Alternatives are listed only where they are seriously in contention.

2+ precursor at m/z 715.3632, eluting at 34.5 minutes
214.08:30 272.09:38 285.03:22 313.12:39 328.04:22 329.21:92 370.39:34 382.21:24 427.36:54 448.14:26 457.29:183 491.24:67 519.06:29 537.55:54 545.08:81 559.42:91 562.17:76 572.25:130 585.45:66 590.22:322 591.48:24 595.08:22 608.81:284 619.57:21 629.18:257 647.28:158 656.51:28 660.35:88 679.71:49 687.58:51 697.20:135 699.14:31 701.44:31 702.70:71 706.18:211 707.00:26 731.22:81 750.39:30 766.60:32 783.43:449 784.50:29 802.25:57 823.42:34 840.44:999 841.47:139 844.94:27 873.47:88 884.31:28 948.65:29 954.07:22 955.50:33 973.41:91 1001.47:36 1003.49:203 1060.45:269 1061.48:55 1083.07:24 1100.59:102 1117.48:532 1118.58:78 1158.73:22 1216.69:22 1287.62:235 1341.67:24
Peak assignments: {"b3": 214.08, "y2": 272.09, "b4": 313.12, "y3": 329.21, "y4": 457.29, "y11²⁺": 559.42, "b7-H2O": 572.25, "b7": 590.22, "y12²⁺": 608.81, "b8-H2O": 629.18, "b8": 647.28, "parent-H2O²⁺": 706.18, "y7": 783.43, "y7+i": 784.50, "y8-NH3": 823.42, "y8": 840.44, "y8+i": 841.47, "b11-H2O": 955.50, "b11": 973.41, "y9": 1003.49, "y10": 1060.45, "y10+i": 1061.48, "y11-NH3": 1100.59, "y11": 1117.48, "y11+i": 1118.58, "y12": 1216.69, "y13": 1287.62, "y14-NH3": 1341.67}
First choice: AAAVGGYGPTQQGPR (prob. 99%)
Calculated mass: 1428.7110 Da | Precursor mass error: +0.6 ppm | Cleavages seen: 10 of 14 | Order not fixed by the main ion series: P9-Q11, P14-R15

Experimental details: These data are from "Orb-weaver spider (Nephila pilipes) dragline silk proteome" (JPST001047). This one is from Nephila pilipes. Experimental condition: material: dragline silk. Protein digestion was performed with trypsin. Data acquired on LTQ Orbitrap. Fragments were measured at unit resolution, so match them within 0.5 m/z.